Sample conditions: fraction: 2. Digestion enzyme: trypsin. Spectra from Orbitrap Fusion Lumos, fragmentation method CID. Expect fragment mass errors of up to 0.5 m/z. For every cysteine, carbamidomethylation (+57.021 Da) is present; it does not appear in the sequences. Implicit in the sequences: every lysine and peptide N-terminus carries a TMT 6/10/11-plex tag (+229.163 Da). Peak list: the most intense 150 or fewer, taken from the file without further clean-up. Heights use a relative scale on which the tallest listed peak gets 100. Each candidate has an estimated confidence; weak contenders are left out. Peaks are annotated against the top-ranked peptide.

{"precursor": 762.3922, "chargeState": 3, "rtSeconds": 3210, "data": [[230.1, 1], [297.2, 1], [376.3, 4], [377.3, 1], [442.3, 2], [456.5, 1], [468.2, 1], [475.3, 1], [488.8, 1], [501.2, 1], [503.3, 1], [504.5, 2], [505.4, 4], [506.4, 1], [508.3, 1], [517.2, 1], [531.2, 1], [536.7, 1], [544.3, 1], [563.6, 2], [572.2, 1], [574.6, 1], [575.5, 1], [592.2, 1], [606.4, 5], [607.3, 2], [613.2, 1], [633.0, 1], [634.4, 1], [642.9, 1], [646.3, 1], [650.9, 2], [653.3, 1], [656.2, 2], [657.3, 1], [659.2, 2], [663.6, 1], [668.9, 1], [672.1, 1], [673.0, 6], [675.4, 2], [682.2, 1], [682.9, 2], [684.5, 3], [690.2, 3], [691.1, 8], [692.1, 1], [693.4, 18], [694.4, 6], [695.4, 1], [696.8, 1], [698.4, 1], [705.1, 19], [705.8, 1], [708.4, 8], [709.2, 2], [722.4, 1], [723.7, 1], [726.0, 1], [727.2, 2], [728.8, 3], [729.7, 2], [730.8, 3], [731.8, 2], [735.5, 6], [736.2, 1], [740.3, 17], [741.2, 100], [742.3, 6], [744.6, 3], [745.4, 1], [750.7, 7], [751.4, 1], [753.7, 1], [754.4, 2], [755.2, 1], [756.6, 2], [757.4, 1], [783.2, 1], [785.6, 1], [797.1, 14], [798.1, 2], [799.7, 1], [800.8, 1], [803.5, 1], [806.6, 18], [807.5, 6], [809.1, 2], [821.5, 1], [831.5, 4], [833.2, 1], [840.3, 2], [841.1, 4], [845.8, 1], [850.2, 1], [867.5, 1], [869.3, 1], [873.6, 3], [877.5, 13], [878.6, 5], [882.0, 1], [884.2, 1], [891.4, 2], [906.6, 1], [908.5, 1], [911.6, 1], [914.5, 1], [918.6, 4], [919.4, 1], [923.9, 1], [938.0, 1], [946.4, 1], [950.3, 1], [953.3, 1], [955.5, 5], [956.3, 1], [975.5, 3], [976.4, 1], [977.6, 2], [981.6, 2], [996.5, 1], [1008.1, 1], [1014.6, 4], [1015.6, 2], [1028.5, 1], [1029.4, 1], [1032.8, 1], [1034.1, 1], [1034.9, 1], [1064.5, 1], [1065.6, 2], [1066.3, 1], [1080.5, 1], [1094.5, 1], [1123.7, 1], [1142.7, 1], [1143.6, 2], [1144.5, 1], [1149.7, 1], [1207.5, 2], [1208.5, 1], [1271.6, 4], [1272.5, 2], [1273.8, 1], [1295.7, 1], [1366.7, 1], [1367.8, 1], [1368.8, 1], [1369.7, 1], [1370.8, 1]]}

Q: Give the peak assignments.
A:
- 376.3: y1 +K
- 505.4: y2 +E
- 606.4: y3 +T
- 693.4: y4 +S
- 806.6: y5 +I
- 877.5: y6 +A
- 1014.6: y7 +H
- 975.5: b7
- 1271.6: b10 +PAQ
- 705.1: b11(2+) +H
- 740.3: b12(2+) +A
- 797.1: b13(2+) +I
- 955.5: b16(2+) +STE
- 831.5: b14-H2O(2+)
- 377.3: y1 isotope
- 506.4: y2 isotope
- 607.3: y3 isotope
- 694.4: y4 isotope
- 807.5: y5 isotope
- 878.6: y6 isotope
- 976.4: b7 isotope
- 1015.6: y7 isotope
- 1272.5: b10 isotope

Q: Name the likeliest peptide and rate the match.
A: GYSM[Oxidation]AYGPAQHAISTEK (firm)

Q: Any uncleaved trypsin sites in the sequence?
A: None.

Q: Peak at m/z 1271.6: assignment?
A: m/z 1271.6: b10, the first 10 residues (GYSMAYGPAQ), charge 1+.